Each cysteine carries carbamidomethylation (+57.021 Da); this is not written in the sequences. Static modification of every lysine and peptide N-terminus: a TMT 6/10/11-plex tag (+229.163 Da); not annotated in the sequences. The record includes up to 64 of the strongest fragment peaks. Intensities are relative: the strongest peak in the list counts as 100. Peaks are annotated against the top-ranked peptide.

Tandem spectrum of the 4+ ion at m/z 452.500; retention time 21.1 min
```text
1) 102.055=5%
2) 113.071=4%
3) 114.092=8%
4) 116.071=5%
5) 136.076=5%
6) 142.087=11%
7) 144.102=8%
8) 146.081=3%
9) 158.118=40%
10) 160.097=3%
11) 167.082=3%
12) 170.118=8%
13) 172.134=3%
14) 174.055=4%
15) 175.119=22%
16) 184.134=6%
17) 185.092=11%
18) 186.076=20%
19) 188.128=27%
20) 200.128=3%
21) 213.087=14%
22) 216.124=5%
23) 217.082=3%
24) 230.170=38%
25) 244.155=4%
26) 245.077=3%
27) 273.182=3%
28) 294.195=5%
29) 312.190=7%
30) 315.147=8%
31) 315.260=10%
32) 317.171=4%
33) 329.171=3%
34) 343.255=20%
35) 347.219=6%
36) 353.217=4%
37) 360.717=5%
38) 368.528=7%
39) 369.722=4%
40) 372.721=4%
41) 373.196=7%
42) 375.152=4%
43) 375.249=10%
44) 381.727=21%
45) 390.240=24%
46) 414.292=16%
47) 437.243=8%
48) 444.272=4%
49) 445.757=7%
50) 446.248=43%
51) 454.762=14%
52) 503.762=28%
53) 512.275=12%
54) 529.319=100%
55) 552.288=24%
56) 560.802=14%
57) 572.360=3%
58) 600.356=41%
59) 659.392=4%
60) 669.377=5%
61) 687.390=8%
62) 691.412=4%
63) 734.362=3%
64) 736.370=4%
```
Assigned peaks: 102.055 is imm E; 167.082 is int SP-H2O; 175.119 is y1+; 185.092 is int SP; 213.087 is int PD; 217.082 is int DE-CO; 230.170 is intact tag; 245.077 is int DE; 315.260 is a1+; 343.255 is b1+; 353.217 is y3-NH3++; 381.727 is y4-NH3++; 390.240 is y4++; 414.292 is b2+; 445.757 is y5-H2O++; 446.248 is y5-NH3++; 454.762 is y5++; 503.762 is y6-NH3++; 512.275 is y6++; 529.319 is b3+; 552.288 is y7-NH3++; 560.802 is y7++; 572.360 is a4+; 600.356 is b4+; 659.392 is a5+; 669.377 is b5-H2O+; 687.390 is b5+
Sequences that fit:
1. IADASPDEGW[+3.9949]KR [probable]
Modifications: oxidation to kynurenine on W10
Theoretical neutral mass: 1805.9678 Da
Share of listed intensity explained: 65%
Backbone bonds with an ion: 9 of 11
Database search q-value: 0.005
From protein: Titin (Ttn, A2ASS6)
Residues: 20328-20339
Precursor neutral mass: 1805.971 Da
Stretches of unproven order: G9-K11

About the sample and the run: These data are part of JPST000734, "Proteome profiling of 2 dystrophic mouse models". This sample is of Mus musculus origin. Recorded for this sample: strain: C57BL/6 background; material: tibialis anterior muscle; health: mixed: healthy and Duchenne muscular dystrophy models; time: 80 weeks of age; multiplexed genotypes: wild type, mdx, mdx52 (3 mice each); fraction: IEF fraction 49. Protease for the digest: trypsin. Spectra from Q Exactive, fragmentation method HCD.